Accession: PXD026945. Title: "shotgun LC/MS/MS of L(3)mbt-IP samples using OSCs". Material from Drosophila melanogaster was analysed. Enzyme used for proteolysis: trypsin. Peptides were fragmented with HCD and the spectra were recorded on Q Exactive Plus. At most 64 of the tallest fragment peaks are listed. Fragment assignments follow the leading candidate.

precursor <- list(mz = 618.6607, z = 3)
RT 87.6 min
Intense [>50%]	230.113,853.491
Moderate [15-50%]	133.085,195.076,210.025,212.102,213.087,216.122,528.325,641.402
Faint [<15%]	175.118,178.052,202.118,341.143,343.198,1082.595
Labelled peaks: y(1) (175.118); a(2) (202.118); b(2)-H2O (212.102); b(2)-NH3 (213.087); b(2) (230.113); b(3) (343.198); y(4) (528.325); y(5) (641.402); y(7) (853.491); y(10) (1082.595)
Sequence: TQLEQTAGTAPDLPQKR
Match probability: 0.90
PTMs: none | Monoisotopic mass: 1852.9643 Da | Share of listed intensity explained: 71% | Bond coverage: 7 of 16 | Precursor neutral mass: 1852.960 Da | Residues the ladder does not order: T1-Q2, E4-A7, G8-A10, P11-D12, P14-K16